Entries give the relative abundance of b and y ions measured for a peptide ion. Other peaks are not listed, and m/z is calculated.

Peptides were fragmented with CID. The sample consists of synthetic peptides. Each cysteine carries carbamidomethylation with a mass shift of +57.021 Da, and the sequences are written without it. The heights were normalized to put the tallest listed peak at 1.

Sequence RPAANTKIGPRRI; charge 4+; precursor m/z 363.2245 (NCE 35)
132.102 0.01 y1
163.103 0.01 b3++
181.124 0.01 y4+++
198.621 0.02 b4++
200.131 0.01 y5+++
247.145 0.02 b7+++
254.161 0.24 b2
255.643 0.05 b5++
271.182 0.02 y4++
280.524 0.04 y7+++
284.840 0.07 b8+++
288.203 0.03 y2
299.693 0.56 y5++
303.847 0.01 b9+++
306.167 0.05 b6++
314.207 0.35 y8+++
325.198 0.74 b3
352.221 0.35 y9+++
356.235 1.00 y6++
370.214 0.04 b7++
388.232 0.05 b11+++
396.235 0.50 b4
399.579 0.11 y11+++
420.282 0.76 y7++
426.756 0.18 b8++
431.930 0.58 y12+++
440.265 0.19 b12+++
455.267 0.04 b9++
470.806 0.79 y8++
510.278 0.48 b5
527.828 0.32 y9++
563.346 0.09 y10++
581.844 0.09 b11++
598.865 0.08 y11++
611.326 0.10 b6
647.391 0.18 y12++
659.894 0.01 b12++
711.462 0.01 y6
739.421 0.01 b7
852.505 0.01 b8

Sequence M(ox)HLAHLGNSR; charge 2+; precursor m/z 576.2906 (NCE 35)
175.119 0.01 y1
262.151 0.02 y2
285.102 0.28 b2
342.183 0.01 y6++
360.187 0.01 b6++
376.194 0.06 y3
388.697 0.02 b7++
398.186 0.43 b3
433.215 0.39 y4
434.243 0.08 y8++
469.223 0.21 b4
502.773 0.12 y9++
546.299 0.31 y5
606.282 0.13 b5
683.358 0.46 y6
719.366 0.26 b6
754.395 1.00 y7
776.387 0.02 b7
867.480 0.63 y8
890.430 0.01 b8
977.462 0.05 b9
1004.538 0.05 y9

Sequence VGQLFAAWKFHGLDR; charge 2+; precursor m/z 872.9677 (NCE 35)
285.156 0.11 b3
290.146 0.10 y2
398.240 0.09 b4
403.230 0.05 y3
436.741 0.08 y7++
460.251 0.31 y4
501.282 0.12 b9++
545.308 0.08 b5
565.299 0.13 y9++
597.310 0.53 y5
616.345 0.12 b6
643.346 0.10 b11++
671.856 0.15 b12++
674.352 0.32 y11++
687.382 0.21 b7
730.893 0.41 y12++
744.379 1.00 y6
794.923 0.59 y13++
823.434 0.42 y14++
1001.557 0.19 b9
1058.553 0.82 y8
1129.590 0.70 y9
1148.625 0.30 b10
1200.627 0.58 y10
1285.684 0.38 b11
1342.705 0.01 b12
1347.696 0.31 y11
1455.790 0.12 b13
1460.780 0.04 y12
1570.817 0.51 b14
1588.838 0.03 y13

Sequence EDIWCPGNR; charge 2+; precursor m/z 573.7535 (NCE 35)
175.119 0.01 y1
222.122 0.01 y4++
245.077 0.06 b2
289.162 0.01 y2
302.137 0.01 y5++
346.183 0.04 y3
358.161 0.10 b3
395.177 0.14 y6++
443.236 1.00 y4
451.719 0.08 y7++
509.232 0.05 y8++
544.240 0.23 b4
603.267 0.59 y5
704.271 0.21 b5
789.346 0.31 y6
801.324 0.03 b6
858.345 0.01 b7
902.430 0.03 y7
972.388 0.01 b8
1017.457 0.02 y8

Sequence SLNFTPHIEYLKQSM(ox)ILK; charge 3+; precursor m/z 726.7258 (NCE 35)
260.197 0.01 y2
304.178 0.01 y5++
315.166 0.03 b3
368.207 0.01 y6++
373.281 0.01 y3
399.201 0.01 b7++
432.255 0.02 y7++
462.235 0.04 b4
520.264 0.01 b9++
520.316 0.01 y4
563.282 0.06 b5
570.328 0.03 y9++
601.796 0.01 b10++
607.348 0.04 y5
634.850 0.04 y10++
658.338 0.01 b11++
660.335 0.51 b6
691.392 0.08 y11++
722.385 0.01 b12++
735.407 0.02 y6
759.921 0.08 y12++
786.414 0.02 b13++
797.394 0.02 b7
808.447 0.74 y13++
858.971 0.51 y14++
863.502 0.04 y7
903.448 0.01 b15++
910.478 0.02 b8
932.505 0.42 y15++
959.990 0.02 b16++
976.586 0.02 y8
989.527 1.00 y16++
1016.532 0.03 b17++
1039.521 0.02 b9
1046.069 0.01 y17++
1139.649 0.01 y9
1202.584 0.01 b10
1268.692 0.01 y10
1315.668 0.01 b11
1381.776 0.01 y11
1443.763 0.01 b12
1518.835 0.01 y12
1571.822 0.01 b13
1615.888 0.01 y13

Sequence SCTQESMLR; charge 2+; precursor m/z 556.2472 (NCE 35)
175.119 0.08 y1
248.070 0.27 b2
288.203 0.13 y2
318.163 0.01 y5++
349.118 0.07 b3
382.192 0.01 y6++
419.243 0.14 y3
477.176 0.07 b4
506.276 0.35 y4
512.731 0.10 y8++
606.219 0.16 b5
635.318 0.30 y5
693.251 0.04 b6
763.377 0.33 y6
824.291 0.05 b7
864.424 1.00 y7
937.375 0.11 b8

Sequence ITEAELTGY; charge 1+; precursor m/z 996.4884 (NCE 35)
340.150 0.04 y3
344.182 0.04 b3
415.219 0.10 b4
453.234 0.08 y4
544.261 0.56 b5
582.277 0.13 y5
653.314 0.09 y6
657.345 0.76 b6
758.393 0.74 b7
782.357 0.09 y7
815.415 1.00 b8
883.404 0.01 y8

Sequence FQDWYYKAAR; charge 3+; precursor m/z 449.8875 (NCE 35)
159.100 0.01 y3++
175.119 0.11 y1
223.148 0.01 y4++
246.156 0.01 y2
276.134 0.19 b2
304.679 0.02 y5++
317.193 0.05 y3
386.211 0.05 y6++
391.161 0.05 b3
445.288 0.03 y4
479.251 0.22 y7++
516.235 0.01 b7++
536.764 1.00 y8++
577.241 0.01 b4
587.272 0.01 b9++
600.793 0.23 y9++
608.352 0.03 y5
740.304 0.02 b5
771.415 0.03 y6
903.367 0.01 b6
1072.521 0.01 y8

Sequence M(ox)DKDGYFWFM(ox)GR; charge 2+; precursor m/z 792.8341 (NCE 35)
232.140 0.03 y2
263.070 0.03 b2
379.176 0.07 y3
391.165 0.08 b3
430.200 0.01 y6++
437.176 0.01 b7++
506.192 0.33 b4
511.731 0.02 y7++
526.244 0.28 y4
530.216 0.02 b8++
540.242 0.01 y8++
563.213 0.05 b5
603.750 0.01 b9++
661.803 1.00 y10++
677.268 0.04 b10++
705.778 0.04 b11++
712.324 0.49 y5
719.316 0.15 y11++
726.276 0.22 b6
859.392 0.54 y6
873.345 0.18 b7
1022.455 0.13 y7
1059.424 0.13 b8
1079.477 0.65 y8
1194.504 0.49 y9
1206.492 0.06 b9
1322.599 0.03 y10
1353.528 0.04 b10
1410.549 0.01 b11
1437.626 0.01 y11

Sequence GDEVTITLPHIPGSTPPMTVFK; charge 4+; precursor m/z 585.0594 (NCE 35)
173.056 0.06 b2
197.128 0.01 y3++
294.181 0.04 y2
302.098 0.16 b3
313.173 0.01 y5++
361.699 0.01 y6++
393.250 0.03 y3
460.749 0.06 y8++
471.252 0.05 y13+++
494.297 0.03 y4
502.214 0.18 b5
503.603 0.10 y14+++
504.265 0.05 y9++
532.275 0.03 b10++
532.776 0.03 y10++
574.980 0.23 y16+++
588.817 0.01 b11++
612.674 0.18 y17+++
615.298 0.13 b6
625.338 0.01 y5
637.343 0.01 b12++
646.357 0.59 y18+++
665.854 0.06 b13++
679.380 0.29 y19+++
706.374 0.07 y13++
709.370 0.17 b14++
716.346 0.35 b7
722.391 0.70 y6
722.394 0.70 y20+++
754.900 0.14 y14++
759.894 1.00 b15++
808.420 0.04 b16++
811.442 0.12 y15++
819.443 0.27 y7
829.430 0.11 b8
861.966 0.30 y16++
920.491 0.01 y8
922.467 0.20 b18++
926.483 0.01 b9
969.032 0.02 y18++
1007.523 0.01 y9
1018.566 0.01 y19++
1022.525 0.01 b20++
1063.542 0.01 b10
1064.544 0.01 y10
1161.597 0.01 y11
1176.626 0.02 b11
1273.679 0.01 b12
1330.700 0.01 b13
1411.740 0.01 y13
1508.793 0.01 y14